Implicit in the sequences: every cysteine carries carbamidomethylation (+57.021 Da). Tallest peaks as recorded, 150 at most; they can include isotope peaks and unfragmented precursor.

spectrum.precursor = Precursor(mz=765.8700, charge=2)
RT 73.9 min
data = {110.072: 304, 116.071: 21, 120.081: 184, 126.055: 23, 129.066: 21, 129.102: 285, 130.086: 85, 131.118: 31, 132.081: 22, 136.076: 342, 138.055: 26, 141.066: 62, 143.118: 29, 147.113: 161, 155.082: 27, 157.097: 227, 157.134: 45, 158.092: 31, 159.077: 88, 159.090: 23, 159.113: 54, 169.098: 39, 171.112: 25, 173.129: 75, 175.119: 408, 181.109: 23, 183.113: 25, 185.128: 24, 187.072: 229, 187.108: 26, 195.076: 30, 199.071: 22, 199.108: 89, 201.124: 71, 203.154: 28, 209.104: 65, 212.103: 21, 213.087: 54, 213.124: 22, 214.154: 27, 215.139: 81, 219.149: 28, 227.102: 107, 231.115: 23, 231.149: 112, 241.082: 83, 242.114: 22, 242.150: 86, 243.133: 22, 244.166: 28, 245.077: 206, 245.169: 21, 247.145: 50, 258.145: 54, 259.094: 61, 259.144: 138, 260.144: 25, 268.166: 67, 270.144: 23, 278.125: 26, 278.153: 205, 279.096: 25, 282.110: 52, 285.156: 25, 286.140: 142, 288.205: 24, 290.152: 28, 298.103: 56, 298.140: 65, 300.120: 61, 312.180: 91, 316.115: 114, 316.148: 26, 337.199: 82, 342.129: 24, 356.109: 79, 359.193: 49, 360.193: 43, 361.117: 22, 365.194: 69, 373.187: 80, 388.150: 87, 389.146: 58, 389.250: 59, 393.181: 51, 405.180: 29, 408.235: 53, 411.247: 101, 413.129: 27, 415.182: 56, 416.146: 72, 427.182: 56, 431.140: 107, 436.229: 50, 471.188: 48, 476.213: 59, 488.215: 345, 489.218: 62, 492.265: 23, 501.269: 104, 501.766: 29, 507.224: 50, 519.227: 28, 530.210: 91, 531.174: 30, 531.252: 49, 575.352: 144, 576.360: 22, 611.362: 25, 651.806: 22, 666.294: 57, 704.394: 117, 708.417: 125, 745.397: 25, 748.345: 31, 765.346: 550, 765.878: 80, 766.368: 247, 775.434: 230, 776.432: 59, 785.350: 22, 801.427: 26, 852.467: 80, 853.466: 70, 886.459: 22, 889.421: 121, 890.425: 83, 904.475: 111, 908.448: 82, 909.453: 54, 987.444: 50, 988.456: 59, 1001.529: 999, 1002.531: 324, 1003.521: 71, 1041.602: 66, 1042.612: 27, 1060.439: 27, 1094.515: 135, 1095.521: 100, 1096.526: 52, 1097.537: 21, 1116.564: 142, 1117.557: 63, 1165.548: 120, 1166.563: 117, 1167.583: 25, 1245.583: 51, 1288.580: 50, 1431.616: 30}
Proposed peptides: {"VGEEDPEAESVTLR": "almost certain, 99%"}
Modifications: none | Elemental formula: C63H103N17O27 | Matched intensity: 33% | Backbone bonds with an ion: 11 of 13 | Source protein: Fermitin family homolog 3 (FERMT3, Q86UX7) | Residues: 22-35 | Species: Homo sapiens
Fragment annotation:
129.102,a2
157.097,b2
158.092,y1-NH3
175.119,y1
258.145,a3
286.140,b3
288.205,y2
298.103,internal GEE-H2O
298.140,internal PEA
316.115,internal GEE
316.148,internal ESV
342.129,internal EDP
389.250,y3
415.182,b4
427.182,internal PEAE
431.140,internal GEED
492.265,y9-H2O²⁺
501.269,y9²⁺
530.210,b5
575.352,y5
576.360,y5 M+1
704.394,y6
775.434,y7
776.432,y7 M+1
886.459,y8-H2O
904.475,y8
1001.529,y9
1002.531,y9 M+1
1116.564,y10
1117.557,y10 M+1

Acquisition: The origin of the sample is Homo sapiens. Tandem mass spectra were obtained by HCD.